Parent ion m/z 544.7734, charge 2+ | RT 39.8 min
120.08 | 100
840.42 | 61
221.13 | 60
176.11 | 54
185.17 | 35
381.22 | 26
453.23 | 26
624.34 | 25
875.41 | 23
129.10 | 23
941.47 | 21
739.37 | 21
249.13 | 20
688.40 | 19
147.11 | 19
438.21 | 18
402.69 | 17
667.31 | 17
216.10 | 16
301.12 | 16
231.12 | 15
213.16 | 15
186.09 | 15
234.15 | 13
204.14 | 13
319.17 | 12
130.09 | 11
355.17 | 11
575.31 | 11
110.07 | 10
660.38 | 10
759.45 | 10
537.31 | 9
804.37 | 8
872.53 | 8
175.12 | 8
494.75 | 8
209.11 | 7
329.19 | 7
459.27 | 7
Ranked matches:
1) FTTDSGVFSK - near certain, 99%
Modified residues: none | Formula: C49H73N11O17 | Precursor mass error: +12.5 ppm | Neutral mass: 1087.532 Da | Order not shown by the fragments: G6-V7
Annotated peaks: immonium F 120.08, y1-H2O 129.10, y1-NH3 130.09, y1 147.11, a2 221.13, b2-H2O 231.12, y2 234.15, b2 249.13, y3 381.22, y5 537.31, y6 624.34, y7 739.37, y8 840.42, y9 941.47

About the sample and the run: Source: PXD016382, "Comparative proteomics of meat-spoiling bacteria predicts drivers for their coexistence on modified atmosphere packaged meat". Conditions of this sample: material: bacterial cells; medium: meat simulation medium; time: exponential growth phase. Digestion of the proteins employed trypsin. Note that the data were acquired on Q Exactive HF-X with HCD fragmentation.